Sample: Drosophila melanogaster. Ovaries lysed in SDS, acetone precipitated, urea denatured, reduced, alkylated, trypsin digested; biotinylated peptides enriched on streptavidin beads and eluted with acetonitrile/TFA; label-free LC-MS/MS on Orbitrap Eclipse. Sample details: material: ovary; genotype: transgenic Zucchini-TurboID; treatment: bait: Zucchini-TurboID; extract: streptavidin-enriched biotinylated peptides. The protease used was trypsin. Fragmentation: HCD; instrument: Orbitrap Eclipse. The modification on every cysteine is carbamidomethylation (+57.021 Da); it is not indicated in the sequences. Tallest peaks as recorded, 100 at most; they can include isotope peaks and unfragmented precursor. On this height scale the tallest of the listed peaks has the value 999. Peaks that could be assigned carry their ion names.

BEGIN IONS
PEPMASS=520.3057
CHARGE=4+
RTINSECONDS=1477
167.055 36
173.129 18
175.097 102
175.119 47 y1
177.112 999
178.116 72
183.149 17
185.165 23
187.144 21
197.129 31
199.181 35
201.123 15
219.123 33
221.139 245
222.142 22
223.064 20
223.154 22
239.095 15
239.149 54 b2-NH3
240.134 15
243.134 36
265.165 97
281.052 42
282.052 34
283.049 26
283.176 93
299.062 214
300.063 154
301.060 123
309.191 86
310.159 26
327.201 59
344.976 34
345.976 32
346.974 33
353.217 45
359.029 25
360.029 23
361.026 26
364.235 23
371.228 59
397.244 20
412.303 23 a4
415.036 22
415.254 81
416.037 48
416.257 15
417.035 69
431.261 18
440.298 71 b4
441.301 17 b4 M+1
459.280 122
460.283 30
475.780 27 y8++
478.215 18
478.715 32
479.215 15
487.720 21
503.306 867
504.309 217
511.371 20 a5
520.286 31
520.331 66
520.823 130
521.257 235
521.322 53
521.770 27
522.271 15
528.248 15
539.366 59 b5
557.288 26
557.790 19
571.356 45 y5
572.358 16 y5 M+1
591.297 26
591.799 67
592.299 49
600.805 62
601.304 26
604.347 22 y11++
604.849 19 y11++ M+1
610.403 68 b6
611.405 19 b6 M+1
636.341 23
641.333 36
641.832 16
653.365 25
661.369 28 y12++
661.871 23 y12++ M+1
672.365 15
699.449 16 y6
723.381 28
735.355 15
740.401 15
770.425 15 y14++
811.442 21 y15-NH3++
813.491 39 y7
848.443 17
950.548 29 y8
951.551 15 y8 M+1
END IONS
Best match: RVALVAFNSAVHNKPSLVR, probability 0.90
PTMs: none | Precursor error: +1.4 ppm | Share of listed intensity explained: 11% | Order not shown by the fragments: R1-L4, S9-V11, P15-V18